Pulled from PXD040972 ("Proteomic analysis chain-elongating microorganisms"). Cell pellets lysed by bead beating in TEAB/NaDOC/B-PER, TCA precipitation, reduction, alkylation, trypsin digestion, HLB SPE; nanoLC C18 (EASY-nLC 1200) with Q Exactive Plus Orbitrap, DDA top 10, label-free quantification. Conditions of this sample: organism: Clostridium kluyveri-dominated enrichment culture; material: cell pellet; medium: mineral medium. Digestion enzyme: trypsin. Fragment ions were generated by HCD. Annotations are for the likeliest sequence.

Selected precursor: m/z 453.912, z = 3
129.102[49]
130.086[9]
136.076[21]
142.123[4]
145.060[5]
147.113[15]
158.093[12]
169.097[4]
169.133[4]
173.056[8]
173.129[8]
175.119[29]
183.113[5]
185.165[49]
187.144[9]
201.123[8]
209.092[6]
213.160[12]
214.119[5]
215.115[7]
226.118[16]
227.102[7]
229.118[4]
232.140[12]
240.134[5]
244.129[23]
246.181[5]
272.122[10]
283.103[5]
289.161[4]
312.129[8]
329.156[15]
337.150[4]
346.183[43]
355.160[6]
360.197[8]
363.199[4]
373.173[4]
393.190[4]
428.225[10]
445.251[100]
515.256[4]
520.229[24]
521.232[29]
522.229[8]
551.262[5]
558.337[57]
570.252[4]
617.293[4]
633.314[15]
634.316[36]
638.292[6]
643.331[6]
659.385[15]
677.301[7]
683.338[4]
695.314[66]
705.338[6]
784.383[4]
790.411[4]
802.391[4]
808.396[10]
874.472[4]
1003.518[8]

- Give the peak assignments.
  - y1, 175.119
- y2, 232.140
- y3, 346.183
- y4, 445.251
- y5, 558.337
- y6, 659.385
- y8, 874.472
- y9, 1003.518
- b2, 229.118
- b7, 802.391
- y1-17, 158.093
- y2-17, 215.115
- y3-17, 329.156
- y4-17, 428.225
- b6-18, 683.338
- b7-18, 784.383
- b7-17(2+), 393.190
- a2, 201.123
- internal DKE-18, 355.160
- internal DKE, 373.173

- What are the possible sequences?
  IDKENTTIVNGR
How sure: 0.99
Lower-ranked matches: -